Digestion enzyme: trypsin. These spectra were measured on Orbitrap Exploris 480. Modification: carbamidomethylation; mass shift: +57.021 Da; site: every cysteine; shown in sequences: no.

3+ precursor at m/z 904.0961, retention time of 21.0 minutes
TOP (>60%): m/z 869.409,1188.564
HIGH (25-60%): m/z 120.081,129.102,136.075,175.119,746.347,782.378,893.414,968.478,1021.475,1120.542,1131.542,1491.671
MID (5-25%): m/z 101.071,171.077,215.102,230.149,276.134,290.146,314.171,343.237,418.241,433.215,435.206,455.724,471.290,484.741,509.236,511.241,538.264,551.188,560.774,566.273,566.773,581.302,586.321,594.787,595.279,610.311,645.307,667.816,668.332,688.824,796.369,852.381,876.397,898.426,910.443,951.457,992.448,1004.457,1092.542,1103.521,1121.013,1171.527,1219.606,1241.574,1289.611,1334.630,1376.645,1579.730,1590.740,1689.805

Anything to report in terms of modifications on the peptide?
The answer is no.

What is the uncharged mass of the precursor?
Using (m/z − 1.00728) × 3, the mass is 2709.266 Da.

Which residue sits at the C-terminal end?
R, that is, arginine.

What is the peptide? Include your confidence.
KTIQDCFQVVDSTGYVSNSYKDR
How sure: secure

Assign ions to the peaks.
imm. Q = 101.07, imm. F = 120.08, imm. Y = 136.08, y1+ = 175.12, int VD = 215.10, b2+ = 230.15, int FQ = 276.13, y2+ = 290.15, int VVD = 314.17, b3+ = 343.24, y3+ = 418.24, y7++ = 435.21, b4+ = 471.29, y8++ = 484.74, b8++ = 511.24, int QDCF = 551.19, b9++ = 560.77, y9++ = 566.27, y9++ M+1 = 566.77, y4+ = 581.30, b5+ = 586.32, y10++ = 594.79, b10++ = 610.31, y11++ = 645.31, b11++ = 667.82, y5+ = 668.33, y12++ = 688.82, b6+ = 746.35, y6+ = 782.38, y7-NH3+ = 852.38, y7+ = 869.41, b7-NH3+ = 876.40, b7+ = 893.41, parent-NH3+++ = 898.43, y8-NH3+ = 951.46, y8+ = 968.48, b8-NH3+ = 1004.46, b8+ = 1021.48, a9+ = 1092.54, b9-NH3+ = 1103.52, b9+ = 1120.54, y9+ = 1131.54, y10-NH3+ = 1171.53, y10+ = 1188.56, b10+ = 1219.61, y11+ = 1289.61, b11+ = 1334.63, y12+ = 1376.65, y13+ = 1491.67, b14+ = 1579.73, y14+ = 1590.74, y15+ = 1689.81

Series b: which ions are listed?
b2, b3, b4, b5, b6, b7, b8, b9, b10, b11 and b14.

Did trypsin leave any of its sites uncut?
Yes, 2: after K1 and K21.

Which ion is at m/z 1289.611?
It is y11+ at m/z 1289.611: the last 11 residues (TGYVSNSYKDR), charge 1+.

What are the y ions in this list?
y1, y2, y3, y4, y5, y6, y7, y8, y9, y10, y11, y12, y13, y14 and y15.